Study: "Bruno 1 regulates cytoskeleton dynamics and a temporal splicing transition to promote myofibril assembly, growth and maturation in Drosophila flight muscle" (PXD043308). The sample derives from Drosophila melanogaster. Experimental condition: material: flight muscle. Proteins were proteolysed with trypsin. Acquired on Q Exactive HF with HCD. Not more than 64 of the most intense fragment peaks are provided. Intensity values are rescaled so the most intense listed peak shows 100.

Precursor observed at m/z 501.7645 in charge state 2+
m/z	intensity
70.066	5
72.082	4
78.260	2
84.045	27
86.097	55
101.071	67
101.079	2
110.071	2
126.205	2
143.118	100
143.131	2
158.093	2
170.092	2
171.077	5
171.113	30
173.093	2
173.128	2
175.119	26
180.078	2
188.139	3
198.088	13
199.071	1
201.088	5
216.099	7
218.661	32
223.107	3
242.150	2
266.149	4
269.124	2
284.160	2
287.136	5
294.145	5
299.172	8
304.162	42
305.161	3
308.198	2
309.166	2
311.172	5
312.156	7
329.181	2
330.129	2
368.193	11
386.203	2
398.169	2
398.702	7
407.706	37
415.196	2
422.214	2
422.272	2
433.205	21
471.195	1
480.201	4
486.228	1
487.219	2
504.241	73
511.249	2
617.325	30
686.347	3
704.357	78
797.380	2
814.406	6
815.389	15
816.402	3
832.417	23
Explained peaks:
143.12 a2
704.36 y6
504.24 y4
101.07 imm. Q
86.10 imm. L/I
304.16 y2
407.71 y7-H2O^2
617.33 y5
171.11 b2
84.05 imm. E-H2O
175.12 y1
832.42 y7
433.21 y3
815.39 y7-NH3
198.09 int. QS-H2O
368.19 b4-H2O
299.17 b3
216.10 int. QS
814.41 y7-H2O
311.17 int. LQS-H2O
287.14 y2-NH3
201.09 int. AE
686.35 y6-H2O
158.09 y1-NH3
386.20 b4
309.17 y5^2
242.15 int. LQ
415.20 y3-H2O
330.13 int. AEE
487.22 y4-NH3
173.09 int. AE-CO
329.18 int. LQS
486.23 y4-H2O
Proposed peptides:
#1 GLQSIAEER (prob. 99%)
Elemental formula: C41H71N13O16 | Calculated monoisotopic mass: 1001.5142 Da | From protein: Large ribosomal subunit protein eL15 (RpL15, O17445) | Location: 97-105 | Organism: Drosophila melanogaster | Measured neutral mass: 1001.514 Da | Residues whose order the peaks leave open: G1-L2